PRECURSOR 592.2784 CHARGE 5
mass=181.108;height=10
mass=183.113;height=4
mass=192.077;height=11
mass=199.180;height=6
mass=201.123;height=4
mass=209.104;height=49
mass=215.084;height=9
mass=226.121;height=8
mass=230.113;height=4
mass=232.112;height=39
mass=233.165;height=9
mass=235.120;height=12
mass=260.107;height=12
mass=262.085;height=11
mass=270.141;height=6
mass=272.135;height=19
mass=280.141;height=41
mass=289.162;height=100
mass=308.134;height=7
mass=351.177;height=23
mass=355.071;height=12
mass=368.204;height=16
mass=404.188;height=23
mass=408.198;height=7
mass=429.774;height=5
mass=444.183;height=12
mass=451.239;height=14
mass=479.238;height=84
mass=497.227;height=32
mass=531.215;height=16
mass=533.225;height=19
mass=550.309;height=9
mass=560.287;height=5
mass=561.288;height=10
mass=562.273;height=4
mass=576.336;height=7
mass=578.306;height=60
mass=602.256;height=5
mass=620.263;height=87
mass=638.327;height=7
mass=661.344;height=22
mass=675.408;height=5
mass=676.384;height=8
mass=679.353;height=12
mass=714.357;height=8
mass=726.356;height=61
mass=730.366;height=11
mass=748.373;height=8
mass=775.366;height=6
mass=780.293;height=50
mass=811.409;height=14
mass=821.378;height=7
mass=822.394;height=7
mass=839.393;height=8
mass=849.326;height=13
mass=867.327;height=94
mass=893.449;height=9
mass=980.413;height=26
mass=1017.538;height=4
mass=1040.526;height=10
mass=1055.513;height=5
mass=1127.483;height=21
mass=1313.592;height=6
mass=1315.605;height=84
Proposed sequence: AHAAQVTC[+57.0215]VAASPHKDSVFLSC[+57.0215]SEDNR, probability 99%
Modified residues: carbamidomethylation on C8 and carbamidomethylation on C22; Formula: C122H193N39O43S2; Error: +0.0 ppm; Matched intensity: 68%; Cleavages seen: 16 of 26; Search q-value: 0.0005; Protein match: Methylosome protein WDR77 (WDR77, Q9BQA1); Position in protein: 165-191; Taxon: Homo sapiens
Assignments: {"y2": 289.162, "y3": 404.188, "y4": 533.225, "y5": 620.263, "y6": 780.293, "y7": 867.327, "y8": 980.413, "y9": 1127.483, "y11": 1313.592, "b2": 209.104, "b3": 280.141, "b4": 351.177, "b5": 479.238, "b6": 578.306, "b7": 679.353, "b8": 839.393, "y2-NH3": 272.135, "y5-H2O": 602.256, "y7-H2O": 849.326, "b6-H2O": 560.287, "b7-H2O": 661.344, "b8-H2O": 821.378, "a2": 181.108, "a5": 451.239, "a6": 550.309, "internal VT-H2O": 183.113, "internal VT": 201.123, "internal AAS": 230.113, "internal C[+57.0215]V-CO": 232.112, "internal PH": 235.120, "internal C[+57.0215]V": 260.107, "internal TC[+57.0215]": 262.085, "internal HAAQ": 408.198}

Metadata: The sample was sourced from Homo sapiens. Cleaved with trypsin. The mass spectrometer used for acquisition was Q Exactive. Fragments with a clear isotope pattern were recalculated as singly charged ions.